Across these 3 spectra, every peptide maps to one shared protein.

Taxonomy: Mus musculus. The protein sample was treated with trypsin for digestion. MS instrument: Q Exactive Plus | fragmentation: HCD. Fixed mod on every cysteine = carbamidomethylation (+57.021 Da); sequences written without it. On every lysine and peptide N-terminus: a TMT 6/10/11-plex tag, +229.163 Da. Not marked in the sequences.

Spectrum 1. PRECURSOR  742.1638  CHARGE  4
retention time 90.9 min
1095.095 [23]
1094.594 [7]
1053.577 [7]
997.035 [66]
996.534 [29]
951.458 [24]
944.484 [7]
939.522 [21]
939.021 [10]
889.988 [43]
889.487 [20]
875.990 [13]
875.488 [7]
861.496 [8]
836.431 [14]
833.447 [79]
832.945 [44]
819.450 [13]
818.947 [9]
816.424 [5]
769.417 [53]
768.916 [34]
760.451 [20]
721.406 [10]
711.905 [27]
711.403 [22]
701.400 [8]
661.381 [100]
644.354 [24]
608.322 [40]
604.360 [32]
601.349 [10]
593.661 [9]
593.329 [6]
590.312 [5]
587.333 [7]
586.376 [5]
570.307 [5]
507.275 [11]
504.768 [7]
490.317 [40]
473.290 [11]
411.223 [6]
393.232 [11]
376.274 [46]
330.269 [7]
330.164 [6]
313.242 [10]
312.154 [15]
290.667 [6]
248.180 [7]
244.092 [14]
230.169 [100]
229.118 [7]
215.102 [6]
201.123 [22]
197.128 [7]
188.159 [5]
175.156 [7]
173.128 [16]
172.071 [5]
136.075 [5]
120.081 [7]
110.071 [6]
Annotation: 136.075 = imm Y; 172.071 = int GN; 173.128 = int TV-CO; 201.123 = int TV; 215.102 = int VD; 229.118 = int ID; 230.169 = whole tag; 244.092 = int DQ; 312.154 = int TID-H2O; 330.164 = int TID; 376.274 = y1+; 393.232 = b1+; 473.290 = y2-NH3+; 490.317 = y2+; 507.275 = b2+; 586.376 = int DLK; 587.333 = y3-NH3+; 590.312 = b3-H2O+; 601.349 = int KDQ; 604.360 = y3+; 608.322 = b3+; 644.354 = y4-NH3+; 661.381 = y4+; 701.400 = int DDLK; 711.403 = b8++; 711.905 = b8++ iso1; 721.406 = b4+; 760.451 = y5+; 768.916 = b9++; 769.417 = b9++ iso1; 832.945 = b10++; 833.447 = b10++ iso1; 836.431 = b5+; 861.496 = y6+; 889.487 = b11++; 939.021 = b12++; 939.522 = b12++ iso1; 951.458 = b6+; 996.534 = b13++; 997.035 = b13++ iso1; 1094.594 = b15-H2O++; 1095.095 = b15-NH3++
Peptide call: YNTIDDLKDQIVDLTVGNNK
Probability: 0.99

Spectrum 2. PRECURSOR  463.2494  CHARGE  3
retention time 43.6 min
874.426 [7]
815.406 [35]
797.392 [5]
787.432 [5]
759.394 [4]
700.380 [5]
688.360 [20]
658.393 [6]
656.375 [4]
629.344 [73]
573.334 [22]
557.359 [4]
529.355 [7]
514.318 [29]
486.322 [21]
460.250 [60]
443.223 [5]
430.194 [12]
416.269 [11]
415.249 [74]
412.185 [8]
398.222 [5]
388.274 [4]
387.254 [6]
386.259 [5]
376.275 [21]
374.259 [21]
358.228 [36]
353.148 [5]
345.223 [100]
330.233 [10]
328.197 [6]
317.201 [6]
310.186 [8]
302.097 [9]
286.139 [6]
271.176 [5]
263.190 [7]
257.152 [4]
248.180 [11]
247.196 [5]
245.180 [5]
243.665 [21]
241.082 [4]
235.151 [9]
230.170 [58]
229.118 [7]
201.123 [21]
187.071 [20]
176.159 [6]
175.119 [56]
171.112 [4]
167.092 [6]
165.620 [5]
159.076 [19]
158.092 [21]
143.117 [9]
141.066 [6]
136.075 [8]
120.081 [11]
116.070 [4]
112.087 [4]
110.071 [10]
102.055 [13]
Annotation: 112.087 = imm R-NH3; 143.117 = int GL-CO; 158.092 = y1-NH3+; 159.076 = int DA-CO; 171.112 = int GL; 175.119 = y1+; 187.071 = int DA; 201.123 = int DI-CO; 229.118 = int DI; 230.170 = whole tag; 271.176 = y2-NH3+; 286.139 = int VDA; 302.097 = int DAD; 328.197 = y3-NH3+; 330.233 = a1+; 345.223 = y3+; 358.228 = b1+; 387.254 = a2+; 398.222 = b2-NH3+; 415.249 = b2+; 443.223 = y4-NH3+; 460.250 = y4+; 486.322 = a3+; 514.318 = b3+; 573.334 = y5+; 629.344 = b4+; 688.360 = y6+; 700.380 = b5+; 759.394 = y7+; 797.392 = b6-H2O+; 815.406 = b6+; 874.426 = y8+
Peptide call: QGVDADIN[+0.9840]GLR
Probability: 0.99

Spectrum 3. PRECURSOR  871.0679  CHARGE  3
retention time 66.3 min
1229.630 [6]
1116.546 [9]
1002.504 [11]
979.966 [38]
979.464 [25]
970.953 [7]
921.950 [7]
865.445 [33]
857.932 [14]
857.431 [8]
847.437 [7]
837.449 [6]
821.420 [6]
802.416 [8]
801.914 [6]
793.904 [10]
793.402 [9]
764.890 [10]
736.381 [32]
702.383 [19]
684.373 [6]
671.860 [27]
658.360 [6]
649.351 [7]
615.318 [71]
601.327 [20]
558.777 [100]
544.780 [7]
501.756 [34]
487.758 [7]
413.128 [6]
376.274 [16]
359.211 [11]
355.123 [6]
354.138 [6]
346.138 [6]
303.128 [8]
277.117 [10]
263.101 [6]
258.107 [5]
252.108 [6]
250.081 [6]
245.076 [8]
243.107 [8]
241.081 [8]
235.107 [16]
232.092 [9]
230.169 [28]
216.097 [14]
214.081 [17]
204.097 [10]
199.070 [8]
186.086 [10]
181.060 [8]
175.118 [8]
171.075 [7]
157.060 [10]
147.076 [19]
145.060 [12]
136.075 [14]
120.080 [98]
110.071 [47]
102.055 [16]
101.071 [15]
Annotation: 101.071 = imm Q; 102.055 = imm E; 110.071 = imm H; 120.080 = imm F; 136.075 = imm Y; 145.060 = int SG; 147.076 = y2+; 186.086 = y3-H2O+; 204.097 = y3+; 214.081 = int SSG-H2O; 216.097 = int SGA; 230.169 = whole tag; 232.092 = int SSG; 235.107 = int DF-CO; 243.107 = int GGQ; 245.076 = int ED; 252.108 = int HN; 258.107 = int QE; 263.101 = int DF; 277.117 = int FE; 303.128 = int SSGA; 359.211 = b1+; 501.756 = b6++; 558.777 = b7++; 615.318 = b8++; 671.860 = b9++; 684.373 = b4-H2O+; 702.383 = b4+; 736.381 = b10++; 764.890 = b11++; 793.402 = b12++; 793.904 = b12++ iso1; 837.449 = a5+; 847.437 = b5-H2O+; 857.431 = b13++; 857.932 = b13++ iso1; 865.445 = b5+; 921.950 = b14++; 970.953 = b15-NH3++; 979.464 = b15++; 979.966 = b15++ iso1; 1002.504 = b6+; 1116.546 = b7+; 1229.630 = b8+
Peptide call: EIETYHNLLEGGQEDFESSGAG
Probability: 0.99

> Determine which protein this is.
Keratin, type I cytoskeletal 9 (KRT9, P35527, Homo sapiens).

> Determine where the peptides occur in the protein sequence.
YNTIDDLKDQIVDLTVGNNK (205-224), QGVDADINGLR (251-261), EIETYHNLLEGGQEDFESSGAG (450-471).

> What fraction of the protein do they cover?
53 of 623 amino acid residues (9%).